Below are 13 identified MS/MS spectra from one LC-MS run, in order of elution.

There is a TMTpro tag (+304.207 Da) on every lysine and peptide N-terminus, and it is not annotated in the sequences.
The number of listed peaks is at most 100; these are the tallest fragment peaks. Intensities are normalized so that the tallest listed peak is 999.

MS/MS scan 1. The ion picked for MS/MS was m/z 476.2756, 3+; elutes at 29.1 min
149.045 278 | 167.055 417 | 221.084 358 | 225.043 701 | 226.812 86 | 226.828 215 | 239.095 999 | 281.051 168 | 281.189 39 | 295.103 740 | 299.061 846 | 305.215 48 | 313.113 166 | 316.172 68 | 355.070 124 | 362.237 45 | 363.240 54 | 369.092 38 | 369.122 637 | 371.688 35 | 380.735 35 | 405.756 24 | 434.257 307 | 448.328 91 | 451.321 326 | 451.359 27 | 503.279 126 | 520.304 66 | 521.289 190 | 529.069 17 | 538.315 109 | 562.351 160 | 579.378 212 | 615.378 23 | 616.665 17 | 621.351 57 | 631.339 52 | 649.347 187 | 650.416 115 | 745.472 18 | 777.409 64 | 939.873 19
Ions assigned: y1 451.32, b1 434.26, y2 579.38, b2 521.29, b3 649.35, y2-NH3 562.35, b2-H2O 503.28, y3 650.42, b4 777.41, a3 621.35, b3-H2O 631.34, whole tag 305.22
Top hit: ESQQAQK - 99%

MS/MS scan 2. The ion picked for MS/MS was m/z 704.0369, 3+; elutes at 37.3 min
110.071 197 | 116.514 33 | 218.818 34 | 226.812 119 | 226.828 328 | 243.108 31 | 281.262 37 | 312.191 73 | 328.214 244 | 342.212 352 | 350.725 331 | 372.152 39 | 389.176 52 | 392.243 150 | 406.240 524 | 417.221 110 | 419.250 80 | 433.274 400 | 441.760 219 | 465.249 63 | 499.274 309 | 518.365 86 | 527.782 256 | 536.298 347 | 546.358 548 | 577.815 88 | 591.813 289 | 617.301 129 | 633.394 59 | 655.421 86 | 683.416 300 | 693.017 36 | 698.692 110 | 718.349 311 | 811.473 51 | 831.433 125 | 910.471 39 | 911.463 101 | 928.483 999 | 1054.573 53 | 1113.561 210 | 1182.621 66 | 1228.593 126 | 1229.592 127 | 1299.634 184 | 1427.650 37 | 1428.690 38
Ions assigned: y8 928.48, b2 546.36, b4^2 406.24, b1 433.27, b3^2 342.21, y6 718.35, b6^2 499.27, b3 683.42, b8^2 591.81, b7^2 527.78, b5^2 441.76, y10 1113.56, imm(H) 110.07, y12 1299.63, y5 617.30, y11+i 1229.59, y11 1228.59, y7 831.43, y3 417.22, a2 518.37, a3 655.42, int. PLT 312.19, b8 1182.62, b4 811.47, y8-H2O 910.47, int. EQN 372.15, int. QN 243.11
Top hit: QIHQADGQPLTAEQNR - 99%

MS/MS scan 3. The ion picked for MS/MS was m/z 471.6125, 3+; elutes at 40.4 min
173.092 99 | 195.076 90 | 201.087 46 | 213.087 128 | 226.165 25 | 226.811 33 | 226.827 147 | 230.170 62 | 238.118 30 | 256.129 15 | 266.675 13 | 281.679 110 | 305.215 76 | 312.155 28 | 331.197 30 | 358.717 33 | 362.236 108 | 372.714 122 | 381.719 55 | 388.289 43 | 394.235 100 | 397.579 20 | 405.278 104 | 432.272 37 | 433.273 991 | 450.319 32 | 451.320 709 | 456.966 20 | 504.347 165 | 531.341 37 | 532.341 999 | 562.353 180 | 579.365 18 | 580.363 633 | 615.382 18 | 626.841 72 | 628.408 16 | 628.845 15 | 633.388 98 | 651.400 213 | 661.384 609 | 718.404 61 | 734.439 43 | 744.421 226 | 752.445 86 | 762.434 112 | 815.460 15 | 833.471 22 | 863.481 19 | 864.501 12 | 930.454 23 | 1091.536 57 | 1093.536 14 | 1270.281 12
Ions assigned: b3 532.34, b2 433.27, y1 451.32, y2 580.36, b4 661.38, b5-H2O 744.42, y3 651.40, y2-H2O 562.35, a3 504.35, b5 762.43, y2-H2O^2 281.68, b1 362.24, a2 405.28, int. TA 173.09, y3-H2O 633.39, y4 752.45, whole tag 305.22, int. AE 201.09, y4-H2O 734.44, y1^2 226.17, b6 833.47, y5-H2O 863.48, b6-H2O 815.46
Top hit: GAVETAEK - 99%

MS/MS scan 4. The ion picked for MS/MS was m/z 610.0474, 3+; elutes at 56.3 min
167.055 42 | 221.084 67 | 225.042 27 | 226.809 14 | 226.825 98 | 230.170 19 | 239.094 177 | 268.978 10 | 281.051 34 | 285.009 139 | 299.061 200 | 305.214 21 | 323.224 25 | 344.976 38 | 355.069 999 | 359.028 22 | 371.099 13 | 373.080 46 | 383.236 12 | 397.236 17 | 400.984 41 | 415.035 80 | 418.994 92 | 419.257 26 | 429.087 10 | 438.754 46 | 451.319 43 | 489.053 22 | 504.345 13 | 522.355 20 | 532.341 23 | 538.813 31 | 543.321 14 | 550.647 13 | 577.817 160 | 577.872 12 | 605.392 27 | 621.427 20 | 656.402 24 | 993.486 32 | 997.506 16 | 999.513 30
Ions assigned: b5-H2O^2 438.75, y1 451.32, b7-H2O^2 538.81, b3 656.40, whole tag 305.21, y2 522.36, y3 621.43, b4^2 397.24, b2 543.32, y2-H2O 504.35, y8-H2O^2 577.87
Top hit: THLHTLSLVAK - 90%

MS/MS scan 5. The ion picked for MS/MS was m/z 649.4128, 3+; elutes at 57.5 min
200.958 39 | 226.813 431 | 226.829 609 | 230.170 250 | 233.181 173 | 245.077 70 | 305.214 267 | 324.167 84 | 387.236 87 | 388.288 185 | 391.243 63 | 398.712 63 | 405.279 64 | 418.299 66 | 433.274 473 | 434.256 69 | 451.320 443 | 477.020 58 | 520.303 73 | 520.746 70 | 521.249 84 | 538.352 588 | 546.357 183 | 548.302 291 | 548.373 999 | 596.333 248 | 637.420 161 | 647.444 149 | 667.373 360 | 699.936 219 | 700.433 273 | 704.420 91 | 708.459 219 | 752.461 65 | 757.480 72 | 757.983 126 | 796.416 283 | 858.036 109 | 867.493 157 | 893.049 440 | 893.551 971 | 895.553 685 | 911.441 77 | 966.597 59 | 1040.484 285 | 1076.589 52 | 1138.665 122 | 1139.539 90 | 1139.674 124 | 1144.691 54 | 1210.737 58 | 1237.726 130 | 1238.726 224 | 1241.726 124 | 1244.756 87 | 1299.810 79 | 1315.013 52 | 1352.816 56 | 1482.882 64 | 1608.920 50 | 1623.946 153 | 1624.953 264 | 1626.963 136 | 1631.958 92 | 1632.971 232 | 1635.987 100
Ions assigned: y2 548.37, b1 433.27, y1 451.32, b7^2+i 700.43, whole tag 305.21, b7^2 699.94, b2 546.36, b5 867.49, y3 647.44, y8^2+i 757.98, b4 704.42, b6 1299.81, y8^2 757.48, int. GYKV 752.46, a1 405.28
Top hit: QLTGYKVPK - 99%

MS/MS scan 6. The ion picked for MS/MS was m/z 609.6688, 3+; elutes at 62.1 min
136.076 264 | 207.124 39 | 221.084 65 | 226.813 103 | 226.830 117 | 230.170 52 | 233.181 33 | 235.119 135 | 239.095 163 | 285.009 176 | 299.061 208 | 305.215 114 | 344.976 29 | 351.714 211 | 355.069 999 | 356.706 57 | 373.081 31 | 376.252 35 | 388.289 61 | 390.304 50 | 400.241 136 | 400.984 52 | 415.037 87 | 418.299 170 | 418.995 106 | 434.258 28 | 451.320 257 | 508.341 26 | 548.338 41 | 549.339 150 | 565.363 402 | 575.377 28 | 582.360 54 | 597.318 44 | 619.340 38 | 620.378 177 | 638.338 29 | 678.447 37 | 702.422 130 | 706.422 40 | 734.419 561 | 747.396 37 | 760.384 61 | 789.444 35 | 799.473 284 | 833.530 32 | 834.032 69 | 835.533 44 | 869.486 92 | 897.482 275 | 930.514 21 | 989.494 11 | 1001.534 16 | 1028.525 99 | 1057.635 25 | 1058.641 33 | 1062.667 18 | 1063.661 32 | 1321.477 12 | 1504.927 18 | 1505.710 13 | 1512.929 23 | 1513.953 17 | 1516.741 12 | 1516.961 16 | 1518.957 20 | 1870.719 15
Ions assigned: b4 734.42, y2 565.36, y4 799.47, b5 897.48, imm(Y) 136.08, y1 451.32, y3^2 351.71, b3 620.38, b1 418.30, b2 549.34, y4^2 400.24, int. PH 235.12, y3 702.42, whole tag 305.22, b6 1028.53, a5 869.49, a1 390.30, y2-NH3 548.34, a4 706.42, int. PH-CO 207.12, y5 930.51
Top hit: IMANYMPHNK - 99%

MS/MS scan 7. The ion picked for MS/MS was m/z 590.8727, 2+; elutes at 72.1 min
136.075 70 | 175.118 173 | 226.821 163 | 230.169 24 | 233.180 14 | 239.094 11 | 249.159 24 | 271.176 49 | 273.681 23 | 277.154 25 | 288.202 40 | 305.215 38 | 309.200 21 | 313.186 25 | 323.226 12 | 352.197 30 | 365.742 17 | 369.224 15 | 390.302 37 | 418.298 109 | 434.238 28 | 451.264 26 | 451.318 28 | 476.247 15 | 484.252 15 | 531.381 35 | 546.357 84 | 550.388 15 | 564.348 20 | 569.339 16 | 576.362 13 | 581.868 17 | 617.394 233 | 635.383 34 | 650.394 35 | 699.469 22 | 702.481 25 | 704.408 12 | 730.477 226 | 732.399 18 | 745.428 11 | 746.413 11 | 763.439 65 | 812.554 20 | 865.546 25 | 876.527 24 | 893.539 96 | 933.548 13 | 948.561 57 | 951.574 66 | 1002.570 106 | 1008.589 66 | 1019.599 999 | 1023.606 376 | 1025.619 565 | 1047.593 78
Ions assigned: b3 617.39, b4 730.48, y1 175.12, b1 418.30, b5 893.54, b2 546.36, imm(Y) 136.08, y6 763.44, y2-NH3 271.18, y2 288.20, whole tag 305.22, a1 390.30, y5 635.38, y3-NH3 434.24, y3 451.26, int. QAL 313.19, a4 702.48, a5 865.55, y4 564.35, prec-H2O^2 581.87, int. QALY 476.25, y6-NH3 746.41
Top hit: LQALYLR - 99%
Looks chimeric with: ILPALPPR (2+), giving y3 369.22, b2 531.38, y6 650.39, b4 699.47, b5 812.55

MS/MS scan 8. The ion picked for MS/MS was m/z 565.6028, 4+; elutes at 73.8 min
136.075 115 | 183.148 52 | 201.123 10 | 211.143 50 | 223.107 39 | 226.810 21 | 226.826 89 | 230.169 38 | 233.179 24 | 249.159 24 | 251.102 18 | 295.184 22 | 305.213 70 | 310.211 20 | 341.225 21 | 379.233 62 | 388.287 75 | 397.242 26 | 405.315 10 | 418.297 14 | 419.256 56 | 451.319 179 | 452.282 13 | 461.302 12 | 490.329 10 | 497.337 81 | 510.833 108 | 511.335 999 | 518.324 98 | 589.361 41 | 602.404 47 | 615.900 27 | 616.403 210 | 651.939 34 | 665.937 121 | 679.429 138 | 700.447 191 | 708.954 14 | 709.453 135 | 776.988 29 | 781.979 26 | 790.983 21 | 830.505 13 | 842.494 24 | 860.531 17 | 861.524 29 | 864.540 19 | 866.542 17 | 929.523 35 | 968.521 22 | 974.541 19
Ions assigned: b4^2 511.34, b6^2 616.40, b8-H2O^2 700.45, y1 451.32, y3 679.43, b8^2 709.45, b7^2 665.94, imm(Y) 136.08, b2 518.32, whole tag 305.21, b1 419.26, int. PL-CO 183.15, int. PL 211.14, b3 589.36, int. SY-CO 223.11, y5 929.52, b9-H2O^2 781.98, int. PLVS 397.24, y4 842.49, b9^2 790.98, int. PLV 310.21, int. SY 251.10, a2 490.33
Top hit: NVAKPLVSYIDK - 99%

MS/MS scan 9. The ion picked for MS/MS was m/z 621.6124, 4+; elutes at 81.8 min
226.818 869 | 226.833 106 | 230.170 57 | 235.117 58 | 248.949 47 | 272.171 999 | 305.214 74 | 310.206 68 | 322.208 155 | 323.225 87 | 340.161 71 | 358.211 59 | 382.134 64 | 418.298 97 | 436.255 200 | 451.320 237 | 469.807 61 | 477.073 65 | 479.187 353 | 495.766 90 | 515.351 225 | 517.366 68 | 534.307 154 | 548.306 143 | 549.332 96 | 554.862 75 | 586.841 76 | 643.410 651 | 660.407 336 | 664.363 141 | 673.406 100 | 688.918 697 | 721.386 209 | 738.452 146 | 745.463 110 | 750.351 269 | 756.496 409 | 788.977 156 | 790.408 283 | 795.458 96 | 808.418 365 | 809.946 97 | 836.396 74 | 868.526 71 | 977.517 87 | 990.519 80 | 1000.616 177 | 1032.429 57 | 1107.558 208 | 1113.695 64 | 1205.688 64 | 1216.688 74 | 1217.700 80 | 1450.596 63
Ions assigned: y10^2 688.92, b5 808.42, y9^2 660.41, b5-H2O 790.41, b4 721.39, b1 436.26, y12^2 788.98, y11^2 738.45, b3 664.36, b7-H2O 990.52, y7^2 554.86, whole tag 305.21, int. GPNA 340.16, y5^2 469.81
Top hit: MIDGSVTVGPNAVLAFKR - 99%

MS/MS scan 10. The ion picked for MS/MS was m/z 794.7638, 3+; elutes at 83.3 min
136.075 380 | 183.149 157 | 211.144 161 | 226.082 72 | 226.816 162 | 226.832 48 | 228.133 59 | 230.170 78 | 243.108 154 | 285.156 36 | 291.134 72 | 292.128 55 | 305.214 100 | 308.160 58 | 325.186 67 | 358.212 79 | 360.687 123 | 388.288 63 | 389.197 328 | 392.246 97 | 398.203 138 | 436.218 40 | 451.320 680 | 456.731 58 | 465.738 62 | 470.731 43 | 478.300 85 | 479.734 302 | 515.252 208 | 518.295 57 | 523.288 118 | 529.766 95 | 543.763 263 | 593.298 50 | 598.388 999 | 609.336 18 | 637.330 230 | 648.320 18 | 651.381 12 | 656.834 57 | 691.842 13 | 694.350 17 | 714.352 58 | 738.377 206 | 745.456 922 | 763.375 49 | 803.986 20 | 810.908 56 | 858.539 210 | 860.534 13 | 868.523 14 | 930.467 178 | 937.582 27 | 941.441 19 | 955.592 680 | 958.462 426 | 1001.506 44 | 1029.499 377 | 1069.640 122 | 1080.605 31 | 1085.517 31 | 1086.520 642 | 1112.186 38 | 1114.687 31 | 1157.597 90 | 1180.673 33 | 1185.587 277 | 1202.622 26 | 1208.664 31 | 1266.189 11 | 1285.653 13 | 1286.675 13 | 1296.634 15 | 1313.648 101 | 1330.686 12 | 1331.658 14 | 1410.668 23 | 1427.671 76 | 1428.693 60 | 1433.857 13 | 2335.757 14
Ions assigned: y2 598.39, y3 745.46, y1 451.32, y5 955.59, b8 1086.52, b6 958.46, imm(Y) 136.08, b7 1029.50, b9 1185.59, b3 637.33, y4 858.54, b4 738.38, a6 930.47, int. PL 211.14, int. PL-CO 183.15, int. QN 243.11, y6 1069.64, b2 523.29, b10 1313.65, whole tag 305.21, b1 392.25, a9 1157.60, y5^2 478.30, int. PLF 358.21, int. NPL 325.19, int. VQ 228.13, int. GYA 292.13, a7 1001.51, int. GVQ 285.16, y7-NH3 1180.67, b11-NH3 1410.67, b6-NH3 941.44, a3 609.34, a10 1285.65
Top hit: SMNTGYAGVQNPLFFK - 99%

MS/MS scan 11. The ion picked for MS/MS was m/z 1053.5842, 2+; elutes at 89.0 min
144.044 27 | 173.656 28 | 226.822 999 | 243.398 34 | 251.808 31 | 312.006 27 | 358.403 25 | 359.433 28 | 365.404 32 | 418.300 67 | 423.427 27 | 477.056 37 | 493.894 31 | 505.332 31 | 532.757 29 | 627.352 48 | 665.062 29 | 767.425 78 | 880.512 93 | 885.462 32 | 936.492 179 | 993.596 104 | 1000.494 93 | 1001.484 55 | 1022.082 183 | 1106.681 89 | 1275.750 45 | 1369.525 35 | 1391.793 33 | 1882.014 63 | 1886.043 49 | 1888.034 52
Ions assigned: y9-CH4SO 936.49, b6 993.60, y9 1000.49, b5 880.51, b7 1106.68, b4 767.43, b1 418.30, y12-CH4SO 1275.75, b2 505.33
Top hit: LSFDILIPPDQIM[Oxidation]GAR - 90%

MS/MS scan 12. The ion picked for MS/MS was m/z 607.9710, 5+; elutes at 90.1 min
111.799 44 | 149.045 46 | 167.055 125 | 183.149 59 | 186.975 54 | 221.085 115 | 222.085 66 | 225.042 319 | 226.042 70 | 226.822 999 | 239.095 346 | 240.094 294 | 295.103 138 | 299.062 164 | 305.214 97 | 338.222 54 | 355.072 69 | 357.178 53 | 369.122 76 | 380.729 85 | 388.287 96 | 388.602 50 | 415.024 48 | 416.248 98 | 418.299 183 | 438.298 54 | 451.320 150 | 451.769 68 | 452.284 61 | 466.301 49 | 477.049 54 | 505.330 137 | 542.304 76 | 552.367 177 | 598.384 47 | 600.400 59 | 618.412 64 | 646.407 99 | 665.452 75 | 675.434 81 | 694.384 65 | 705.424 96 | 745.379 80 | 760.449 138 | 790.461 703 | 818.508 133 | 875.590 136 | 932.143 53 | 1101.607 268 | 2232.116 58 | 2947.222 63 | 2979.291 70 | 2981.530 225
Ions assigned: b1 418.30, y2 552.37, y1 451.32, b4 760.45, y5 875.59, b3 646.41, whole tag 305.21, y3 665.45, a3 618.41, y5^2 438.30
Top hit: LLDNAAADLAAISGQKPLITK - 90%

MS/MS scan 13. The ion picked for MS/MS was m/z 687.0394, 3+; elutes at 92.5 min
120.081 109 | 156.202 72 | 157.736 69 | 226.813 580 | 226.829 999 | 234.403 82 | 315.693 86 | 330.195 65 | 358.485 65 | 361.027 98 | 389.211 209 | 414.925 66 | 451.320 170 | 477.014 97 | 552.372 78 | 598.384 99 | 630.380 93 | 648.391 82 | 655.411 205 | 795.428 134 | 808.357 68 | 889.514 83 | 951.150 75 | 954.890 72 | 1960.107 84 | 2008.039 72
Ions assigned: y3 655.41, y1 451.32, b4 795.43, imm(F) 120.08, y2 598.38, b3-H2O 630.38, y5 889.51, b3 648.39
Top hit: ELTM[Oxidation]VFESFGFK - 99%

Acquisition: Proteins were digested with trypsin. MS/MS acquired on Orbitrap Fusion Lumos.